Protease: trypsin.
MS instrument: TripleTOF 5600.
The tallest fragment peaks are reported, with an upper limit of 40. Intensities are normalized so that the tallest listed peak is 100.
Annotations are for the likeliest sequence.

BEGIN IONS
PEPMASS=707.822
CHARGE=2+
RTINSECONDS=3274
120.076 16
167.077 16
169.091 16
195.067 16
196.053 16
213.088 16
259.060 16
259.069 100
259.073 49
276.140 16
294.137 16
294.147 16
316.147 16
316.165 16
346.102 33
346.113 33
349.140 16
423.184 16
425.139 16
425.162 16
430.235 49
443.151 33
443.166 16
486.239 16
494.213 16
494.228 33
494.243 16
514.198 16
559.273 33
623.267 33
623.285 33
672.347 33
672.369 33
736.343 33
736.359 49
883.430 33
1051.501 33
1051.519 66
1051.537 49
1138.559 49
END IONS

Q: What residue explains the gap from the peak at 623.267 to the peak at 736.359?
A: Observed difference: 113.092. Matching residue: leucine or isoleucine (L/I). Residue mass: 113.084.

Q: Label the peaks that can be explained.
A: 294.147 = y2; 423.184 = y3; 494.228 = y4; 623.267 = y5; 736.359 = y6; 883.430 = y7; 1051.519 = y9; 1138.559 = y10; 276.140 = y2-H2O; 559.273 = y5-CH4SO; 213.088 = b2-CH4SO; 259.073 = b2-H2O; 346.102 = b3-H2O; 443.166 = b4-H2O; 514.198 = b5-H2O; 316.165 = int. PAF

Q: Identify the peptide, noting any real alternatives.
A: EM[Oxidation]SPAFIEAEM[Oxidation]K (firm, 99%)